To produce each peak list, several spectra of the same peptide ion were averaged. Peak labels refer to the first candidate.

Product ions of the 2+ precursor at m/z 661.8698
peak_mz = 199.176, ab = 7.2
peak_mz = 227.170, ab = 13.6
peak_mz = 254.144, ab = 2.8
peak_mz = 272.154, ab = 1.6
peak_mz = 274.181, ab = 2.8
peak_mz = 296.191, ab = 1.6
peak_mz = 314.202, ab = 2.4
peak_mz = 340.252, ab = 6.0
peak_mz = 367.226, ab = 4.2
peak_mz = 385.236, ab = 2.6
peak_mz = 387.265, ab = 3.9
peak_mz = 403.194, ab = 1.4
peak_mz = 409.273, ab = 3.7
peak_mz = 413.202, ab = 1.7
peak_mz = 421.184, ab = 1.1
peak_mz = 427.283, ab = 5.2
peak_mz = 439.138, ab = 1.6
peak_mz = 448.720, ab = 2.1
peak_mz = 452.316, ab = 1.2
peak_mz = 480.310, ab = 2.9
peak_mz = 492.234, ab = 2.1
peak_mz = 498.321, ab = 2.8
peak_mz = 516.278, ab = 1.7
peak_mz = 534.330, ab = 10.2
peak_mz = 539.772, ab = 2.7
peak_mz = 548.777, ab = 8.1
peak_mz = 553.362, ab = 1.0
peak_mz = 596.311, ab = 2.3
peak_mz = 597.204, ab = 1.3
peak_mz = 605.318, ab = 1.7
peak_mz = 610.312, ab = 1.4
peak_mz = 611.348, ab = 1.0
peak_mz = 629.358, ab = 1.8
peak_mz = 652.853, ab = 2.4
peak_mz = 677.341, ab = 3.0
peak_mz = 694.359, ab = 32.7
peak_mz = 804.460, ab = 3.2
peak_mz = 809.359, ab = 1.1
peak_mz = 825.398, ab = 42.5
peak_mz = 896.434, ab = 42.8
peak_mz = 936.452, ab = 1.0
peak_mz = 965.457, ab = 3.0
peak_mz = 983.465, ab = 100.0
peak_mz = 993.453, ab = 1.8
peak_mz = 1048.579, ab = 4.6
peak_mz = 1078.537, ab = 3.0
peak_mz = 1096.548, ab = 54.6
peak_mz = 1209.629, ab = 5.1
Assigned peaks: 274.181 [y2 +VR], 387.265 [y3 +I], 534.330 [y4 +F], 694.359 [y5 +C[+57.0215]], 825.398 [y6 +M], 413.202 [y6(2+)], 896.434 [y7 +A], 448.720 [y7(2+)], 983.465 [y8 +S], 492.234 [y8(2+)], 1096.548 [y9 +L], 548.777 [y9(2+)], 1209.629 [y10 +L], 605.318 [y10(2+)], 227.170 [b2 +LL], 340.252 [b3 +L], 427.283 [b4 +S], 498.321 [b5 +A], 629.358 [b6 +M], 936.452 [b8 +C[+57.0215]F], 965.457 [y8-H2O], 1078.537 [y9-H2O], 539.772 [y9-H2O(2+)], 596.311 [y10-H2O(2+)], 409.273 [b4-H2O], 480.310 [b5-H2O], 611.348 [b6-H2O], 199.176 [a2], 652.853 [precursor-H2O(2+)], 254.144 [int. LSA-H2O], 272.154 [int. LSA], 296.191 [int. LLS-H2O], 314.202 [int. LLS], 385.236 [int. LLSA], 403.194 [int. LSAM], 421.184 [int. C[+57.0215]FI], 439.138 [int. MC[+57.0215]F]
Peptide candidates:
1) LLLSAMC[+57.0215]FIVR (confidence 99%)
PTMs: carbamidomethylation on C7
Formula: C60H103N15O14S2
Cleavages seen: 9 of 10
Stretches of unproven order: V10-R11

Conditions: Sample: Zea mays. Fragment ions were generated by CID.